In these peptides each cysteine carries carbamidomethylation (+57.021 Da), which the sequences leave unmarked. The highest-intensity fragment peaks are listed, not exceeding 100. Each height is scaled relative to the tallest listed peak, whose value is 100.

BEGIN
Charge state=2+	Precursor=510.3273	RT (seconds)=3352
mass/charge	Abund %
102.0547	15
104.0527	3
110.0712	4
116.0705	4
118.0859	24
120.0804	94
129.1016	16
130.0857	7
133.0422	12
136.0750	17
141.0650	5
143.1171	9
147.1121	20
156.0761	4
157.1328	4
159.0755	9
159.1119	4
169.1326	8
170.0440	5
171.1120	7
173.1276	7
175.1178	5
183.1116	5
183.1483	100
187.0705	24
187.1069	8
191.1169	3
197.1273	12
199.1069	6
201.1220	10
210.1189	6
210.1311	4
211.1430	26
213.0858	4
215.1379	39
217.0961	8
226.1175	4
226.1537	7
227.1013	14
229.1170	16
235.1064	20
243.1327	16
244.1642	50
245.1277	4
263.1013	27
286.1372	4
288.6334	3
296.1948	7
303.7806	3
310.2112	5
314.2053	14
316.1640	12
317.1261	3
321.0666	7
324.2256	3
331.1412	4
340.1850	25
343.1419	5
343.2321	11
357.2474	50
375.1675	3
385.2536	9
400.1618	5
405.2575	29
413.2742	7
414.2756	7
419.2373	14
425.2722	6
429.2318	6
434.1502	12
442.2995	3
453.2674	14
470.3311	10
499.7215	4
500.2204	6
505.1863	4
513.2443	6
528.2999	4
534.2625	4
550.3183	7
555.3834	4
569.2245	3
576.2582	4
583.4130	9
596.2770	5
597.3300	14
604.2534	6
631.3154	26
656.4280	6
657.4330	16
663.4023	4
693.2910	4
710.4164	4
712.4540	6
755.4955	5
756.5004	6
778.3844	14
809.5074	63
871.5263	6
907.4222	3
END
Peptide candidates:
1) PIPEILPIK [95%]
Calculated mass: 1018.6427 Da
Precursor mass error: -2.6 ppm
Explained intensity: 33%
Protein match: Zinc finger RNA-binding protein-like (LOC116290562, A0A6P8HAJ9)
Residues: 374-382
Measured neutral mass: 1018.640 Da
Order not fixed by the main ion series: P1-I2, P7-I8
Peak identities: 102.0547 = Imm-E, 129.1016 = y1-H2O, 130.0857 = y1-NH3, 147.1121 = y1, 183.1483 = a2, 211.1430 = b2, 324.2256 = internal ILP, 340.1850 = internal IPE, 357.2474 = y3, 405.2575 = y7²⁺, 453.2674 = internal IPEI, 470.3311 = y4, 550.3183 = b5, 583.4130 = y5, 663.4023 = b6, 712.4540 = y6, 809.5074 = y7

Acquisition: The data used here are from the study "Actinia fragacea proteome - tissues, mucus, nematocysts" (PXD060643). The sample derives from Actinia fragacea. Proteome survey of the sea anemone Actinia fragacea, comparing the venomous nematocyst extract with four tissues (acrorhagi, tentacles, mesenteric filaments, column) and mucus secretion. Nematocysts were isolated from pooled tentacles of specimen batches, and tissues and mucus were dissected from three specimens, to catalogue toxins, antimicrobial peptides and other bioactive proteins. The digest was prepared with trypsin. For these measurements the instrument was Q Exactive HF and fragmentation was done by HCD.